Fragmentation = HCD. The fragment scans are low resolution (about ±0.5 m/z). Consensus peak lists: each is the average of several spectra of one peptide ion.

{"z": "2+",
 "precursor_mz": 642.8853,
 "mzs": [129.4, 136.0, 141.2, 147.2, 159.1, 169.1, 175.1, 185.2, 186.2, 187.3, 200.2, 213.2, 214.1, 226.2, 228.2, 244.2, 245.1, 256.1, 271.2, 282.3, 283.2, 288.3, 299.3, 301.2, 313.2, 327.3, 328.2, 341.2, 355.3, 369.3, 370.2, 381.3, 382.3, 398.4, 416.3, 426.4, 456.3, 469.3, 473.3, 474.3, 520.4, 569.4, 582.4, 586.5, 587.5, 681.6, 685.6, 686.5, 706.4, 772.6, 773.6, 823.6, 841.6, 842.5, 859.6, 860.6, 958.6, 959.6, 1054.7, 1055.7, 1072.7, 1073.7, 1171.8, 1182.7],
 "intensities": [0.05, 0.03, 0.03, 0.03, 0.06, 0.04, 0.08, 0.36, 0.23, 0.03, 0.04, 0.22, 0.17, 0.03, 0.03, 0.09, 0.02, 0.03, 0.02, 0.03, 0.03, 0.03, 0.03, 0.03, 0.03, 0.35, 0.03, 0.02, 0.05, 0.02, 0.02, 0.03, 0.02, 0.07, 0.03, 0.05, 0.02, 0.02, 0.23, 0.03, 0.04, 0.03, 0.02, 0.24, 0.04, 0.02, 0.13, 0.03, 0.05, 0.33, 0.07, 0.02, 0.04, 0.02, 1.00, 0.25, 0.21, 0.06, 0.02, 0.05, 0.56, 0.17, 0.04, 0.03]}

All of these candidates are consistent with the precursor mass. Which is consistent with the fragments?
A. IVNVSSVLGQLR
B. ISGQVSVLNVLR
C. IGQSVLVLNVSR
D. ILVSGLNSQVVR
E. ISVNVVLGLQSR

Answer A: IVNVSSVLGQLR.

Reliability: confident
Fragment assignments: 175.1 y1 | 185.2 a2 | 213.2 b2 | 271.2 y2-NH3 | 288.3 y2 | 299.3 a3 | 327.3 b3 | 416.3 y3 | 426.4 b4 | 456.3 y4-NH3 | 473.3 y4 | 474.3 y4 isotope | 569.4 y5-NH3 | 582.4 b6-H2O | 586.5 y5 | 587.5 y5 isotope | 681.6 b7-H2O | 685.6 y6 | 686.5 y6 isotope | 772.6 y7 | 773.6 y7 isotope | 859.6 y8 | 860.6 y8 isotope | 958.6 y9 | 959.6 y9 isotope | 1054.7 y10-H2O | 1055.7 y10-NH3 | 1072.7 y10 | 1073.7 y10 isotope | 1171.8 y11